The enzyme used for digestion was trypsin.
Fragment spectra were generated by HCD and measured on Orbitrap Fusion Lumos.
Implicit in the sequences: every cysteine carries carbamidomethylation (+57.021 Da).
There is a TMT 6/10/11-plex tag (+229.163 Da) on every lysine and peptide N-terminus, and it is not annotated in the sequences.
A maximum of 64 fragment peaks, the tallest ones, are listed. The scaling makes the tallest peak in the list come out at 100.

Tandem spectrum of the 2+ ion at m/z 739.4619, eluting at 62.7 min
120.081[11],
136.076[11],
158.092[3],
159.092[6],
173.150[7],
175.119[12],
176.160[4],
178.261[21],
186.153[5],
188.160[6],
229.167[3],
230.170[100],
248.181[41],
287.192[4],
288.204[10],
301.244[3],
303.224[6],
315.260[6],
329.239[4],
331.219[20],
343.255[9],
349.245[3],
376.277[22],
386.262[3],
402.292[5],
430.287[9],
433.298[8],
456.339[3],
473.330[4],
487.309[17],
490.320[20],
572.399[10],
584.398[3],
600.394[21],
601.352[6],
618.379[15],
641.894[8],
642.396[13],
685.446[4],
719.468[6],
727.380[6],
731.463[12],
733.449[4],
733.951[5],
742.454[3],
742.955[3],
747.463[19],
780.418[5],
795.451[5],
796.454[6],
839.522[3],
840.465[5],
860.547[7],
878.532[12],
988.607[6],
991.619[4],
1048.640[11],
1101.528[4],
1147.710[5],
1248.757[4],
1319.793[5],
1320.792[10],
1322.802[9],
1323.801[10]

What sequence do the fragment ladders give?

For precursor m/z 739.4619 and charge 2+: neutral mass 1476.909 Da.

y series, reading in from the C-terminus, initial value water plus a proton (19.018):
y1 376.277: +357.259 = K(+229.16)
y2 433.298: +57.021 = G
y3 490.320: +57.022 = G
y4 618.379: +128.059 = Q
y5 731.463: +113.084 = L/I
y6 878.532: +147.069 = F
y7 991.619: +113.087 = L/I
y8 1048.640: +57.021 = G
y9 1147.710: +99.070 = V
MH+ minus the last y ion: 330.21 = T with the terminal +229.16

b ladder, starting at 1.007 for a proton, read from the N-terminus:
b1 331.219: +330.212 = T with the terminal +229.16
b2 430.287: +99.068 = V
b3 487.309: +57.022 = G
b4 600.394: +113.085 = L/I
b5 747.463: +147.069 = F
b6 860.547: +113.084 = L/I
b7 988.607: +128.060 = Q
Remaining mass between the last b ion and MH+ - H2O: 471.30 = tentatively K(+229.16) + N, order unknown

Peptide match TVGLFLQGGK; calc. mass 1476.907 Da. Telling L from I takes more than these masses.

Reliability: 0.99
Matched peaks: y1 (376.277) | y2 (433.298) | y3 (490.320) | y4 (618.379) | y5 (731.463) | y6 (878.532) | y7 (991.619) | y8 (1048.640) | y9 (1147.710) | b1 (331.219) | b2 (430.287) | b3 (487.309) | b4 (600.394) | b5 (747.463) | b6 (860.547) | b7 (988.607) | y4-NH3 (601.352) | a1 (303.224) | a2 (402.292) | a4 (572.399) | a5 (719.468) | immonium F (120.081) | tag ion (230.170)